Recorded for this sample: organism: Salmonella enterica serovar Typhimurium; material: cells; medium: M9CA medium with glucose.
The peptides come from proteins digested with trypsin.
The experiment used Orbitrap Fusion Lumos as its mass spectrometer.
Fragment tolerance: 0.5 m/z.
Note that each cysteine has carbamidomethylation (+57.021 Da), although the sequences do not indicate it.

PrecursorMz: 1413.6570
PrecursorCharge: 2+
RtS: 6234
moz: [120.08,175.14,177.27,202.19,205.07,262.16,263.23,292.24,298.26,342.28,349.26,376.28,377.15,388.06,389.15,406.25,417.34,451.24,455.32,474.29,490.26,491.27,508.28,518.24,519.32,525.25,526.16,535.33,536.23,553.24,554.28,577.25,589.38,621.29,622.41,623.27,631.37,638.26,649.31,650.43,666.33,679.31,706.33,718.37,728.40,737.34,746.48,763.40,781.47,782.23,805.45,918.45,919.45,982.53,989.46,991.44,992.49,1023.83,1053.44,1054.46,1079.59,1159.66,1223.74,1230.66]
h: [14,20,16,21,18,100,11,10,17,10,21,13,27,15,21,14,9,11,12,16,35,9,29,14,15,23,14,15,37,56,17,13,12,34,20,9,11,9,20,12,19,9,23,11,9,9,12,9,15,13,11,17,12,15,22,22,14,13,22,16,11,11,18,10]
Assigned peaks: y2 = 262.16; b5 = 553.24; b5-NH3 = 536.23; y4 = 490.26; y3 = 377.15; a5 = 525.25; y6 = 706.33; y9 = 1053.44; b9 = 991.44; b4-NH3 = 389.15; b6-NH3 = 649.31; y1 = 175.14; b6 = 666.33; b2 = 205.07; y17++ = 918.45; b5 isotope = 554.28; y9 isotope = 1054.46; b7 = 781.47; y8 = 982.53; b5-H2O = 535.33; imm(F) = 120.08; b4 = 406.25; b9 isotope = 992.49; b3 = 292.24; a6 = 638.26; b7-H2O = 763.40; y4 isotope = 491.27
Interpretation: GFSNFIDPLSPDELAGLAM(+15.99)ESEIDSR
Confidence: 0.99
Other possibilities: none in contention
Modifications: oxidation on M19
Elemental formula: C122H188N30O45S
Calculated mass: 2825.3066 Da
Mass error: -2.5 ppm
Explained intensity: 54%
Cleavages seen: 14 of 25
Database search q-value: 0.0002